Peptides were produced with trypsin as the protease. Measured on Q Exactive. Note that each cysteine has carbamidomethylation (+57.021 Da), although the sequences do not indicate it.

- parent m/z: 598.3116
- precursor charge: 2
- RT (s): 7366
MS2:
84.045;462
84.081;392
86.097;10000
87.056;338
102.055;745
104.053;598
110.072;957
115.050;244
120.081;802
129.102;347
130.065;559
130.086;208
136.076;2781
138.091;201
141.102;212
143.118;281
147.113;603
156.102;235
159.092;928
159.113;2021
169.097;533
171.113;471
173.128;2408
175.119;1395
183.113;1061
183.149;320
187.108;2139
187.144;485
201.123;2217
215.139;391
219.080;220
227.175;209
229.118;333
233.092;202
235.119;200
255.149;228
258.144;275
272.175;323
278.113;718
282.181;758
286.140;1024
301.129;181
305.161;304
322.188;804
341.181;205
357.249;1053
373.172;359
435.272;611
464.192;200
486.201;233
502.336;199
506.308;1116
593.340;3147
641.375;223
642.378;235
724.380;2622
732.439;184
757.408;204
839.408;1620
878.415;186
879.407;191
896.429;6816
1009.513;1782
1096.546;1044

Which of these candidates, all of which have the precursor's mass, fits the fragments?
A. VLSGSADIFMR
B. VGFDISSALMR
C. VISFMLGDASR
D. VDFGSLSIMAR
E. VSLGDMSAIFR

E: VSLGDMSAIFR. The matched b and y ions number 4 for A, 2 for B, 3 for C, 2 for D and 11 for E.

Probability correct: 99%
Ion assignments: Imm-L/I = 86.097, y8 = 896.429, y5 = 593.340, y6 = 724.380, int SL-CO = 173.128, int SL = 201.123, b2 = 187.108, a2 = 159.113, y9 = 1009.513, y7 = 839.408, y1 = 175.119, y4 = 506.308, int SL-H2O = 183.113, y10 = 1096.546, int LGD = 286.140, y2 = 322.188, Imm-F = 120.081, b3-H2O = 282.181, y3 = 435.272, Imm-M = 104.053, b2-H2O = 169.097, int LG = 171.113, int SLGD = 373.172, y2-NH3 = 305.161, int LG-CO = 143.118, int SLG = 258.144, int MS = 219.080, y8-NH3 = 879.407, y8-H2O = 878.415